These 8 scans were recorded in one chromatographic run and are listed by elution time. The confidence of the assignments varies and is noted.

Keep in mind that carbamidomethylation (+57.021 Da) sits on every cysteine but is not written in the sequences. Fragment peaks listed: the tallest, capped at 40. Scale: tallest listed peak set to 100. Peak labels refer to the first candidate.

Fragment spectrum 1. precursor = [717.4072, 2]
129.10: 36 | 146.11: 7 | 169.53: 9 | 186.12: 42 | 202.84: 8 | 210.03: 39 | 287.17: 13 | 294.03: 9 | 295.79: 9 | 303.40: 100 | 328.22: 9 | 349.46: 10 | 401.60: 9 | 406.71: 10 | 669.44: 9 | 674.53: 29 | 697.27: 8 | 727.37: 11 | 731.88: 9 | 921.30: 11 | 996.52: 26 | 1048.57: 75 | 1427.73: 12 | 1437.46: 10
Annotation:
ion	m/z
y_10	1048.57
b_2 +GK	186.12
b_3 +T	287.17
y_1-H2O	129.10
Matches:
1. GKTVPSTLEGFAVK (about even)
Precursor neutral mass: 1432.800 Da

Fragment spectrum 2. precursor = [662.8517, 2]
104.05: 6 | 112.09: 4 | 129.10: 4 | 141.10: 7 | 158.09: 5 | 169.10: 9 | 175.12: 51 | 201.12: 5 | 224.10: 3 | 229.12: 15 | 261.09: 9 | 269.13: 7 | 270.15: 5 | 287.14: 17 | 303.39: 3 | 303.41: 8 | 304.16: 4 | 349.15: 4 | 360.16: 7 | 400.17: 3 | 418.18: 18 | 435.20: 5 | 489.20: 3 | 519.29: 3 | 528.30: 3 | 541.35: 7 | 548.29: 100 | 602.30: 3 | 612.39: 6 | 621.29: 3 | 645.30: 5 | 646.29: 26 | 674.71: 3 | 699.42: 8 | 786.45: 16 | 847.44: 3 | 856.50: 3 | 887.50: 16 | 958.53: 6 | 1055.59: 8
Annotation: no ion series assigned
Matches: no reliable match
Precursor neutral mass: 1323.689 Da

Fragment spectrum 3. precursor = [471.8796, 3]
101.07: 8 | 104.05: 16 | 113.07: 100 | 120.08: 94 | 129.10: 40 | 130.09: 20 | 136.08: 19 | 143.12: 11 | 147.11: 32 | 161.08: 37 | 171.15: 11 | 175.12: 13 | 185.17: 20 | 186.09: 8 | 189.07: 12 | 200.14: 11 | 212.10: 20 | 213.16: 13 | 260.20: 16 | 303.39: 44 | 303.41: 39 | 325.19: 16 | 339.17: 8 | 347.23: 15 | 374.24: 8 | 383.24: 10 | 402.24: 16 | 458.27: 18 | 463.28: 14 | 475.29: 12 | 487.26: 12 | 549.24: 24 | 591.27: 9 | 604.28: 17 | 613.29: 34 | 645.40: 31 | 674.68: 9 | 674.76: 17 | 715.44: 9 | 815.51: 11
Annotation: no ion series assigned
Matches: not identified
Precursor neutral mass: 1412.617 Da

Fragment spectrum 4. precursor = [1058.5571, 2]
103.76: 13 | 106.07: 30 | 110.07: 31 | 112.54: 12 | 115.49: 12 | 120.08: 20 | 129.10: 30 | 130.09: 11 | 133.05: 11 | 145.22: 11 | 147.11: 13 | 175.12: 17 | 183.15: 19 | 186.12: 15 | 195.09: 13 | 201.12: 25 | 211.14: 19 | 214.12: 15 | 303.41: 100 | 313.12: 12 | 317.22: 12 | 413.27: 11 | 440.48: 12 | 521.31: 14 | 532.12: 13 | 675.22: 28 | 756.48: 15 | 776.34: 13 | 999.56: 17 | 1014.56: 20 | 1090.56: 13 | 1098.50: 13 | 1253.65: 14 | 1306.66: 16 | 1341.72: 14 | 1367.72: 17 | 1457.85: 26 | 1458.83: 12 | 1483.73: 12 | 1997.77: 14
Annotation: no ion series assigned
Matches: no peptide assigned
Precursor neutral mass: 2115.100 Da

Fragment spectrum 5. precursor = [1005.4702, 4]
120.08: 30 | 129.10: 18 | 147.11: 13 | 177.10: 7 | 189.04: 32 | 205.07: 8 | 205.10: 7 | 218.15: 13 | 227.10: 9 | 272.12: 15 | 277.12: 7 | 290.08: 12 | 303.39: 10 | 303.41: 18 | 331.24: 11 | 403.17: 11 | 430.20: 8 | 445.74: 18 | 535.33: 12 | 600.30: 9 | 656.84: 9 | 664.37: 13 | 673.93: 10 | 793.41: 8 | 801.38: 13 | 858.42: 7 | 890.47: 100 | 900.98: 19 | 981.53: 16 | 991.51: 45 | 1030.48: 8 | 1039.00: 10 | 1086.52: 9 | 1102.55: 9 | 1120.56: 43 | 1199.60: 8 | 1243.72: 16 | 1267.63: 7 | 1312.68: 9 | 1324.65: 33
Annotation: no ion series assigned
Matches: no confident match
Precursor neutral mass: 4017.852 Da

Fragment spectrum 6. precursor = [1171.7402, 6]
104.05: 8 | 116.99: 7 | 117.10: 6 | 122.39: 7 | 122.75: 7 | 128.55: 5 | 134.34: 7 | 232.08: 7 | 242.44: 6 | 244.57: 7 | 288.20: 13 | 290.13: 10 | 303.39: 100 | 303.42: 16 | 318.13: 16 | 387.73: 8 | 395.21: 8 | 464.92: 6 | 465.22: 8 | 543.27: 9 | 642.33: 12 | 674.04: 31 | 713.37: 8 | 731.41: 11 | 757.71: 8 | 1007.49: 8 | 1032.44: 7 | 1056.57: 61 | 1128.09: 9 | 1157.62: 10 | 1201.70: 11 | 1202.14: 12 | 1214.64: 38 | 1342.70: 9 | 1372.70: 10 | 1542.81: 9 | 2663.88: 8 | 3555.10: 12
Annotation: no ion series assigned
Matches: none found
Precursor neutral mass: 7024.398 Da

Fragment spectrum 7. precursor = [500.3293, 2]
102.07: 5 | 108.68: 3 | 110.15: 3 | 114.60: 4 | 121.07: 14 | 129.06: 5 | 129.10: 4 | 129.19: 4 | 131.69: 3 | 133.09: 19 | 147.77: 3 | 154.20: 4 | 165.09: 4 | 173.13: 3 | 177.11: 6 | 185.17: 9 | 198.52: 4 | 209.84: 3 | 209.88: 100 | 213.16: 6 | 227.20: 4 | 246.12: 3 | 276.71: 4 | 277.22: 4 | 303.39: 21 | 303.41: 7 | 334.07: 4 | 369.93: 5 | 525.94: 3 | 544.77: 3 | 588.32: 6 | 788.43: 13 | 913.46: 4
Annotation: no ion series assigned
Matches: no peptide assigned
Precursor neutral mass: 998.644 Da

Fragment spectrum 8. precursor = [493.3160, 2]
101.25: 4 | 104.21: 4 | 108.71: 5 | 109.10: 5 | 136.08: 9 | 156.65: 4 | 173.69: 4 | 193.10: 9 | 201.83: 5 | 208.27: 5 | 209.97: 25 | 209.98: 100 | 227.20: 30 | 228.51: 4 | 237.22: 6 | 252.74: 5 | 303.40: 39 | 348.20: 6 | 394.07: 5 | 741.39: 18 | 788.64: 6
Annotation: no ion series assigned
Matches: no confident match
Precursor neutral mass: 984.617 Da

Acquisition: The sample analysed here came from Drosophila melanogaster. Proteolysis was carried out with trypsin. Dissociation method: HCD.